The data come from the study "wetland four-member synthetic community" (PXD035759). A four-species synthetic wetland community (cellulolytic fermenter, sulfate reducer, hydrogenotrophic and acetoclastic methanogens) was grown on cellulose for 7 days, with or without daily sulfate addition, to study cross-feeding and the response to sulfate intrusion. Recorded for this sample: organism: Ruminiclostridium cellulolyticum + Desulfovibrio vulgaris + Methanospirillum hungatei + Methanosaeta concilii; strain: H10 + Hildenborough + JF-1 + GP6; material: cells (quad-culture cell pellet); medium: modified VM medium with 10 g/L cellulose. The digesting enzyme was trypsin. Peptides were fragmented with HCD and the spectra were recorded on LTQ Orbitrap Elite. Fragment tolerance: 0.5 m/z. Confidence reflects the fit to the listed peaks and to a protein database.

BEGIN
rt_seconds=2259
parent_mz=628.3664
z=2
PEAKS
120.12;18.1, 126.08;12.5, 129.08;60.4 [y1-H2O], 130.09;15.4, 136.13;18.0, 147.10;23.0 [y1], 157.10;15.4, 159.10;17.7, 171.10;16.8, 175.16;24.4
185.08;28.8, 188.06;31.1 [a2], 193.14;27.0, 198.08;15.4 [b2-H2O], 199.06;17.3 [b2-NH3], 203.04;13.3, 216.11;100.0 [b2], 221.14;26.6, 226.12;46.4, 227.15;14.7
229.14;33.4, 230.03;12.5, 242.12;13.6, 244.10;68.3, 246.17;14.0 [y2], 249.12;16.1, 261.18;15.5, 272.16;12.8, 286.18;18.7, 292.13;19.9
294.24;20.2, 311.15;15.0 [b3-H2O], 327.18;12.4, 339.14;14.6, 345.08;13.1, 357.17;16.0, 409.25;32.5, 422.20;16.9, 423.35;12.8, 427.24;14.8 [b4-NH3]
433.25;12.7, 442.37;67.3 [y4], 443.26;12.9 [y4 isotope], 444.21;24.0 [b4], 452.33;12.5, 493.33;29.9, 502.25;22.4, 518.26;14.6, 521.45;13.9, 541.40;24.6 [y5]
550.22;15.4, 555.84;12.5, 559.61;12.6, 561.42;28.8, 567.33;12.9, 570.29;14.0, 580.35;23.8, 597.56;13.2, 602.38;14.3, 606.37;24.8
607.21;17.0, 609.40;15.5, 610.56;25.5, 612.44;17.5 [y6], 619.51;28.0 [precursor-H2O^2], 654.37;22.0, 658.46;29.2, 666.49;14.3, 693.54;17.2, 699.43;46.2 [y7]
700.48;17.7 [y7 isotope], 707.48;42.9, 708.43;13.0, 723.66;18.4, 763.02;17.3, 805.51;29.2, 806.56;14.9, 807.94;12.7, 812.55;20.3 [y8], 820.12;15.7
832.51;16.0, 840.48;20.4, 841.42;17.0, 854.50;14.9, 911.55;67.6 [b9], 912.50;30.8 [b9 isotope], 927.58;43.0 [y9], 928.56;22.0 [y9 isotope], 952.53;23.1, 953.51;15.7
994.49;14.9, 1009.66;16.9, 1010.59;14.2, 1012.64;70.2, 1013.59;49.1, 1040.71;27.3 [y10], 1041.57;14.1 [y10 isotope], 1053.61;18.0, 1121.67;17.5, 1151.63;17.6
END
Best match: NTLDLSAVPVVK, 99%
Modified residues: none | Chemical formula: C56H98N14O18 | Monoisotopic mass: 1254.7184 Da | Matched intensity: 33% | Cleavages seen: 10 of 11 | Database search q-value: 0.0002 | Source protein: Phospho-2-dehydro-3-deoxyheptonate aldolase (Ccel_2880, B8I874) | Position in protein: 248-259 | Measured neutral mass: 1254.718 Da | Order not fixed by the main ion series: N1-T2